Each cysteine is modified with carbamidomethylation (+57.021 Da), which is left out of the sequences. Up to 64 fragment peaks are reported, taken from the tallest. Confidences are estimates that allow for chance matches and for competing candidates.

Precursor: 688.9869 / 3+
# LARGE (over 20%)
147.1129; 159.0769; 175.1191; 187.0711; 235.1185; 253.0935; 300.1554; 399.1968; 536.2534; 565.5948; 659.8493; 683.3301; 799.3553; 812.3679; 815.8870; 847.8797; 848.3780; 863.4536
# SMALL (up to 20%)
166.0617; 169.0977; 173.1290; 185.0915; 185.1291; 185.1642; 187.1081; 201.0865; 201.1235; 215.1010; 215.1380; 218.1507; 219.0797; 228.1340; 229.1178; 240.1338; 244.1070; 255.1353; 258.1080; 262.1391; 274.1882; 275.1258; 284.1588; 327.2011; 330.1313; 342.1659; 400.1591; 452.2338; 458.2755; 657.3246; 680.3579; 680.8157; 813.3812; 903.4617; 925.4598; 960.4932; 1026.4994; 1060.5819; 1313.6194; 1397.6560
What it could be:
* DALAPHM(+15.99)SAETLEFHHDK (99%)
Intensity explained: 63%
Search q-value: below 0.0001
Source protein: Superoxide dismutase (sodB, Q1D2Y6)
Protein positions: 13-30
Observed mass: 2063.939 Da
Residues the ladder does not order: D1-A2, H6-M7, S8-E10
Peak labels:
147.1129: y1+
159.0769: a2+
169.0977: internal-AP
185.1291: internal-AL
187.0711: b2+
201.0865: internal-AE
215.1380: internal-TL
235.1185: internal-PH
253.0935: internal-HD
262.1391: y2+
275.1258: internal-HH
300.1554: b3+
342.1659: y5++
399.1968: y3+
536.2534: y4+
683.3301: y5+
799.3553: y13++
812.3679: y6+
815.8870: y14-CH4SO++
847.8797: y14++
848.3780: y14++ 13C
925.4598: y7+
1026.4994: y8+
1313.6194: y11+

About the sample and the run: The sample originates from Myxococcus xanthus DK 1622. Experimental condition: strain: DK1622 derivative. The peptides result from digestion with trypsin. The mass spectrometer was Q Exactive.